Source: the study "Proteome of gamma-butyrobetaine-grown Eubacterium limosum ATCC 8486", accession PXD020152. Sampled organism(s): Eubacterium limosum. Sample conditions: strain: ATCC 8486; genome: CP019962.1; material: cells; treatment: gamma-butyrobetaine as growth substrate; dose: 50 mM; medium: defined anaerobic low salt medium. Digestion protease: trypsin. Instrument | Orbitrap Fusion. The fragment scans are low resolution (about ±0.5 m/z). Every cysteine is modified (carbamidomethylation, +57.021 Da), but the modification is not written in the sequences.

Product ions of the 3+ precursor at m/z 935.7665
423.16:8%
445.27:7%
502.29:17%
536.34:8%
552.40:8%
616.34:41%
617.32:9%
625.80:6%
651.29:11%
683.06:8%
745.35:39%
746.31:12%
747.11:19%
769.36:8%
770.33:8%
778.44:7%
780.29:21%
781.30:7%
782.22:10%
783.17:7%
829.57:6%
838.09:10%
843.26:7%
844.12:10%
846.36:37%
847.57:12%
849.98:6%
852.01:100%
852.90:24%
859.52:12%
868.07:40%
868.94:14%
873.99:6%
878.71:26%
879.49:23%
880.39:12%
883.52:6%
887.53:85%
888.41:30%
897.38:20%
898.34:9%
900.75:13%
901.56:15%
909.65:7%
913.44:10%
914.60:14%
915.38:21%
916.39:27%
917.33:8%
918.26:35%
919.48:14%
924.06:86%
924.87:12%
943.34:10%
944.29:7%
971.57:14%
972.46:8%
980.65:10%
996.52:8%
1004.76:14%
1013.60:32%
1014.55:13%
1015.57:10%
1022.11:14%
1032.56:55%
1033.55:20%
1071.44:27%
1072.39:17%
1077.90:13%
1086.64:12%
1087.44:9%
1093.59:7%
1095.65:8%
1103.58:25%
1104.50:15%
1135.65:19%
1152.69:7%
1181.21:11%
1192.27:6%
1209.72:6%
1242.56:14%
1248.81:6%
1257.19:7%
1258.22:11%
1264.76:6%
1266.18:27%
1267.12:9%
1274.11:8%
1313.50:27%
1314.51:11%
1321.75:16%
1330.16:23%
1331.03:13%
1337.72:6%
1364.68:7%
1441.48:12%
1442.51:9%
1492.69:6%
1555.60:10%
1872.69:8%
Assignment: VCYLDEYQGNAGANFAVSTENGGLGAK (very high)
Molecular formula: C120H181N33O43S
Monoisotopic mass: 2804.2712 Da
Matched intensity: 63%
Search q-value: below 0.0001
Observed mass: 2804.278 Da
Peak labels:
423.16,b3
445.27,y5
502.29,y6
536.34,b4 or b8(2+)
552.40,y12(2+)
616.34,y7
617.32,y7+i
625.80,y13(2+)
651.29,b5
683.06,y14(2+)
745.35,y8
746.31,y8+i
747.11,y16(2+)
769.36,b14-H2O(2+)
778.44,b14(2+)
780.29,b6
781.30,b6+i
846.36,y9
852.01,b15(2+)
868.07,y19(2+)
887.53,b16(2+)
915.38,a7 or y10-H2O
916.39,y10-NH3
917.33,y10-NH3+i
943.34,b7
944.29,b7+i
971.57,b18-H2O(2+)
980.65,b18(2+)
1013.60,y21(2+)
1022.11,b19-H2O(2+)
1032.56,y11
1033.55,y11+i
1071.44,b8
1072.39,b8+i
1077.90,y22(2+)
1095.65,b20(2+)
1103.58,y12
1104.50,y12+i
1135.65,y23(2+)
1152.69,b21(2+)
1181.21,b22(2+)
1192.27,y24(2+)
1209.72,b23(2+)
1242.56,b10
1257.19,b24-H2O(2+)
1264.76,y25-H2O(2+)
1266.18,b24(2+)
1313.50,b11
1314.51,b11+i
1330.16,b26(2+)
1364.68,y14
1441.48,b13
1442.51,b13+i
1492.69,y16
1555.60,b14
1872.69,b17